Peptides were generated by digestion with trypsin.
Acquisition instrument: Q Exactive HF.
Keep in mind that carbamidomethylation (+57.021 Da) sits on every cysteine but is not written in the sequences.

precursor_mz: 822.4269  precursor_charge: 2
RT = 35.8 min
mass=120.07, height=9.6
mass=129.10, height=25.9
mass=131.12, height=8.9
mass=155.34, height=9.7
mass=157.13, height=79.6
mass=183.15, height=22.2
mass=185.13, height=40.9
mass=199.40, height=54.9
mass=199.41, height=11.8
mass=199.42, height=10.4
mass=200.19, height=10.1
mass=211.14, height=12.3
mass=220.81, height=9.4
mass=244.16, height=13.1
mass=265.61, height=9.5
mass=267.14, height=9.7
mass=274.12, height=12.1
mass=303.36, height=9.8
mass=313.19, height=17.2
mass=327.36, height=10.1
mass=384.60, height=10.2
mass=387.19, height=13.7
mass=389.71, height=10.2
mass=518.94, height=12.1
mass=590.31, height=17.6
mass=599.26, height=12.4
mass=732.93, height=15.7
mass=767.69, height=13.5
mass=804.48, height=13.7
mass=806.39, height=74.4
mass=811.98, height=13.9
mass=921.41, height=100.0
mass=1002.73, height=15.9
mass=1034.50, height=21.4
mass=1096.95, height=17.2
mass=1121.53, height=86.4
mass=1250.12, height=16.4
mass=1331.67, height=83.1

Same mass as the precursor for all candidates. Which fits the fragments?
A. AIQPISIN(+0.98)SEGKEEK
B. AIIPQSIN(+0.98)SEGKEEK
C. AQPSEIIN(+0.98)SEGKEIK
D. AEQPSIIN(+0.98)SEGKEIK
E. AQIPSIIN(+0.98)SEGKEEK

A (AIQPISIN(+0.98)SEGKEEK). Number of matched b and y ions: 8 for A, 6 for B, 0 for C, 0 for D and 6 for E.

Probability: 99%
What each peak is:
129.10,y(1)-18
157.13,a(2)
183.15,internal PI-28
185.13,b(2)
211.14,internal PI
313.19,b(3)
387.19,y(3)-18
590.31,y(5)
806.39,y(7)
921.41,y(8)
1034.50,y(9)
1121.53,y(10)
1331.67,y(12)